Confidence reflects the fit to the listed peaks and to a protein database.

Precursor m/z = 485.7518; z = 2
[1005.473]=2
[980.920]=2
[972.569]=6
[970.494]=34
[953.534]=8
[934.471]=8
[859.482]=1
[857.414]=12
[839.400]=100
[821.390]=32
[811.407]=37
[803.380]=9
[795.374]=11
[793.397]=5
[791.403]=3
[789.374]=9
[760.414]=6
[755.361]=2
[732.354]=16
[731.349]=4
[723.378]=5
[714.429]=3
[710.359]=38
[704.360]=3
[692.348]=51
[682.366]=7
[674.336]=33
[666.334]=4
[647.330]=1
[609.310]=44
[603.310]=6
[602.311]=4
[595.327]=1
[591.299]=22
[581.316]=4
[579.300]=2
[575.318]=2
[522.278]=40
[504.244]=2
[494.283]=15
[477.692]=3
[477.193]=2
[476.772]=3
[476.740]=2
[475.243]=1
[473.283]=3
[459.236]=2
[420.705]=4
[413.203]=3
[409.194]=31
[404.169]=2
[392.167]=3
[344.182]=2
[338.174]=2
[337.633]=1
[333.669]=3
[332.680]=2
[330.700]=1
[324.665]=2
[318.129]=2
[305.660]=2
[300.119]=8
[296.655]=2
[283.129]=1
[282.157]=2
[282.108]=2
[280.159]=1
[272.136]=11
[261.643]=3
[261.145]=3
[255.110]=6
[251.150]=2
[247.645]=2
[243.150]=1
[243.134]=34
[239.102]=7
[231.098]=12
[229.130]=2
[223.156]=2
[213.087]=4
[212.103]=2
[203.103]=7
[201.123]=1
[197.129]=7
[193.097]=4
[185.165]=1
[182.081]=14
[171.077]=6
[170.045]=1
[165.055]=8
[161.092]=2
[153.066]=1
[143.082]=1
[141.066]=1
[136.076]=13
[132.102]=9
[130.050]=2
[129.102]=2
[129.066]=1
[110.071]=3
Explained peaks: 110.071 [H immonium], 132.102 [y1+], 201.123 [internal IS], 203.103 [internal TE-CO], 213.087 [internal TE-H2O], 223.156 [internal HI-CO], 231.098 [internal TE], 243.134 [y2-H2O+], 251.150 [internal HI], 255.110 [b2-NH3+], 261.145 [y2+], 261.643 [b4++], 272.136 [b2+], 300.119 [internal STE-H2O], 318.129 [internal STE], 344.182 [y3-H2O+], 392.167 [b3-NH3+], 409.194 [b3+], 494.283 [a4+], 522.278 [b4+], 581.316 [a5+], 591.299 [b5-H2O+], 609.310 [b5+], 682.366 [a6+], 692.348 [b6-H2O+], 710.359 [b6+], 811.407 [a7+], 821.390 [b7-H2O+], 839.400 [b7+], 970.494 [p+]
Ranking:
#1 DRHISTEL: 99%
Formula: C40H67N13O15; Calculated mass: 969.4880 Da; Share of listed intensity explained: 66%; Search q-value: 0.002; From protein: Metalloprotease TIKI1 (TRABD2A, Q86V40); Residues: 457-464; Precursor neutral mass: 969.489 Da; Stretches of unproven order: D1-R2

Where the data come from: Species: Homo sapiens. Recorded for this sample: material: primary tumor tissue (colon); clinical group: colorectal adenocarcinoma; extract: HLA class I peptides (W6/32 immunoprecipitation). Enzyme field: none; sample not digested. Analysis was carried out on Orbitrap Ascend.